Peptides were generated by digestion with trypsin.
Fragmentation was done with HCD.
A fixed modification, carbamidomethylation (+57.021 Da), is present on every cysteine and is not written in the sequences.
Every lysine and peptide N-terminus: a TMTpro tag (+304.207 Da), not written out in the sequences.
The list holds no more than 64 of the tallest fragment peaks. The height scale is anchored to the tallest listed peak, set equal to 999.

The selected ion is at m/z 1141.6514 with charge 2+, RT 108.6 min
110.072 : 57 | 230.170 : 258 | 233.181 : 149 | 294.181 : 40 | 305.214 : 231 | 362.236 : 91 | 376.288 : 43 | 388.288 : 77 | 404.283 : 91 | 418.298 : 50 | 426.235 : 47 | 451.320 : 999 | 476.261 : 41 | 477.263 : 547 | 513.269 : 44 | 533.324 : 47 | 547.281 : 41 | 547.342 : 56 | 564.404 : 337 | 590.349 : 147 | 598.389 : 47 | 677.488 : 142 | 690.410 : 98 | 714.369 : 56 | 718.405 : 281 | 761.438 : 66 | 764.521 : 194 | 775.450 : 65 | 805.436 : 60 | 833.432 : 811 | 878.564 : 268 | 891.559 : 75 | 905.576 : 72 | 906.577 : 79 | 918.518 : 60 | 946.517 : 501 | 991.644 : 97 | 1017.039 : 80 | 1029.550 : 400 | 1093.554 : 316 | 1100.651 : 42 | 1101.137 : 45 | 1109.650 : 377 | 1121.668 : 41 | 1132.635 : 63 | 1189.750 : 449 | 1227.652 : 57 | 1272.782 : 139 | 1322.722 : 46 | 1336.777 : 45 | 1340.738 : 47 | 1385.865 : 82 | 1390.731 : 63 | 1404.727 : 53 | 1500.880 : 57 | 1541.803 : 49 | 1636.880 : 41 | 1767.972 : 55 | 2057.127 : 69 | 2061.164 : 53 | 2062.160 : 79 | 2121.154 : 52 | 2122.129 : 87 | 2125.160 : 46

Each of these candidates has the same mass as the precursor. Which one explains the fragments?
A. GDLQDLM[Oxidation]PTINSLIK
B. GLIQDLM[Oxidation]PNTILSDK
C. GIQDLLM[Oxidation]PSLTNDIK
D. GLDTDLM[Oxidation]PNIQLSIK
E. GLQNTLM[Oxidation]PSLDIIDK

A.

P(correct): 99%
Identified fragments:
* 305.21 = cleaved tag
* 362.24 = b1
* 426.24 = int(PTIN)
* 451.32 = y1
* 477.26 = b2
* 513.27 = int(PTINS)
* 564.40 = y2
* 590.35 = b3
* 677.49 = y3
* 690.41 = a4
* 718.41 = b4
* 764.52 = y4
* 805.44 = a5
* 833.43 = b5
* 878.56 = y5
* 918.52 = a6
* 946.52 = b6
* 991.64 = y6
* 1029.55 = b7-CH4SO
* 1093.55 = b7
* 1109.65 = precursor-CH4SO++
* 1132.64 = precursor-H2O++
* 1189.75 = y8
* 1227.65 = b9-CH4SO
* 1272.78 = y9-CH4SO
* 1336.78 = y9
* 1340.74 = b10-CH4SO
* 1385.87 = y10-CH4SO
* 1404.73 = b10
* 1767.97 = b14-CH4SO